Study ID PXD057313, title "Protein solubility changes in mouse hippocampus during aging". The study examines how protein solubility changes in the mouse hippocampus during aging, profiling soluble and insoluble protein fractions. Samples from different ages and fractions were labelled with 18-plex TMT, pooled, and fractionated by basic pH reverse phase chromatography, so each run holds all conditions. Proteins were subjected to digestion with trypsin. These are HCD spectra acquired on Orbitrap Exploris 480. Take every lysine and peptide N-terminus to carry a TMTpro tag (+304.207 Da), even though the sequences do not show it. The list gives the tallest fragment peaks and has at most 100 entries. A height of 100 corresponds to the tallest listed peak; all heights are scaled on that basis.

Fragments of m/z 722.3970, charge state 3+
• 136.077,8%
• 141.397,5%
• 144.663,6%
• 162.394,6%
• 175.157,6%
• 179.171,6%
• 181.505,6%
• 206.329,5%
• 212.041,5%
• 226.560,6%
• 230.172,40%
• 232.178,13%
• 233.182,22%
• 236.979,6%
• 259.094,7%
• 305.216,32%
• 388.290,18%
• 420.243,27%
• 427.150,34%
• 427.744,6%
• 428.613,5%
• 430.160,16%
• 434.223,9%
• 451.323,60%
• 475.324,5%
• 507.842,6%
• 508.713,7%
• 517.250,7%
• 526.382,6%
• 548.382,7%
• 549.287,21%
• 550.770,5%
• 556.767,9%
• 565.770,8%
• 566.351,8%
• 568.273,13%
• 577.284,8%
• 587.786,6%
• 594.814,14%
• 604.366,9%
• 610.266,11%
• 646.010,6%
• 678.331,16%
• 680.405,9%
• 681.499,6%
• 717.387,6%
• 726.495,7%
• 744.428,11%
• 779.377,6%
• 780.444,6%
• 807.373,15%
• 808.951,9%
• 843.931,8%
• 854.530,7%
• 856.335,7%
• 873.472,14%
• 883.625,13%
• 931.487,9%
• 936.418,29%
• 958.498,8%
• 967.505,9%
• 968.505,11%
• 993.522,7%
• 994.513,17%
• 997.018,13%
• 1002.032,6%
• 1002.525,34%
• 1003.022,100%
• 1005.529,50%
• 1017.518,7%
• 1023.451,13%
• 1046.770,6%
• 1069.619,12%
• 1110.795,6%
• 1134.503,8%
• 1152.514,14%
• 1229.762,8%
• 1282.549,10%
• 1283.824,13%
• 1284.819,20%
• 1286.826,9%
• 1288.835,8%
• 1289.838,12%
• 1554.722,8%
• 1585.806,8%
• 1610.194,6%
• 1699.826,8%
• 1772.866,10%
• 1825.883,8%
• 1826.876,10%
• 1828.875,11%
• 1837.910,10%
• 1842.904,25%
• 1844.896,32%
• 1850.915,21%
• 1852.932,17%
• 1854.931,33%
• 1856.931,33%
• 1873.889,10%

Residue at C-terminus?
Lysine (K)

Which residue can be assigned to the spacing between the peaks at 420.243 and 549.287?
Gap: 129.044 | Match: glutamate (E) | Residue mass: 129.043

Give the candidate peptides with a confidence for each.
DEEEESQMKK - 0.99

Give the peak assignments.
| m/z | ion |
|---|---|
| 451.323 | y1+ |
| 883.625 | y2+ |
| 507.842 | y3++ |
| 1229.762 | y5+ |
| 744.428 | y7++ |
| 808.951 | y8++ |
| 873.472 | y9++ |
| 420.243 | b1+ |
| 549.287 | b2+ |
| 678.331 | b3+ |
| 807.373 | b4+ |
| 936.418 | b5+ |
| 1023.451 | b6+ |
| 1282.549 | b8+ |
| 779.377 | a4+ |
| 305.216 | whole tag |

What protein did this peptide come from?
Drebrin (Dbn1, Q9QXS6), residues 262 to 271.

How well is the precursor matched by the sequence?
Theoretical m/z 722.3907; mass error +8.7 ppm.